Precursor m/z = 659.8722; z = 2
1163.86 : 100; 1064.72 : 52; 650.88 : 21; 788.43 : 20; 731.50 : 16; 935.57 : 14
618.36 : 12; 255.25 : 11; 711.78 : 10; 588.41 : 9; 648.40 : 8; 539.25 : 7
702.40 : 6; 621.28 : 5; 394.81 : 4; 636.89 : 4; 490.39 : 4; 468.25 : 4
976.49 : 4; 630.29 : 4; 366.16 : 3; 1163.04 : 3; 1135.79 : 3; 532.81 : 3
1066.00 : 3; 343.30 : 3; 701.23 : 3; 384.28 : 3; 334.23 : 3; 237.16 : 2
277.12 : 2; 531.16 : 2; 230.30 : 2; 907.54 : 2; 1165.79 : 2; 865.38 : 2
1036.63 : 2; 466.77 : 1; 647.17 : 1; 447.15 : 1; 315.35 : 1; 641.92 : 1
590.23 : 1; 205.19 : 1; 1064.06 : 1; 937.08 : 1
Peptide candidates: {"[+229.1629]-LFQIGFEVH": "almost certain"}
Elemental formula: C61[13C]4H96N13[15N]O15
Monoisotopic mass: 1317.7284 Da
Error: +1.1 ppm
Cleavages seen: 8 of 8
Source protein: UDP-glucose 6-dehydrogenase (PAPYR_8989, A0ABQ8U9G9)
Location: 458-466
Specificity: one end was not made by the enzyme
Labelled peaks: 237.16: y2-H2O; 255.25: y2; 343.30: b1; 366.16: y3-H2O; 384.28: y3; 490.39: b2; 588.41: y5; 618.36: b3; 650.88: p-H2O++; 701.23: y6; 731.50: b4; 788.43: b5; 935.57: b6; 976.49: y8; 1064.72: b7; 1135.79: a8; 1163.86: b8

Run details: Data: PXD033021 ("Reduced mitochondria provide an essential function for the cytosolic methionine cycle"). The sample is from Paratrimastix pyriformis. Sample conditions: material: cells; tmt channels: differential centrifugation subcellular fractions (LOPIT). Cleaved with trypsin. Acquisition: CID on Orbitrap Fusion. Fragment m/z values are accurate only to about 0.5.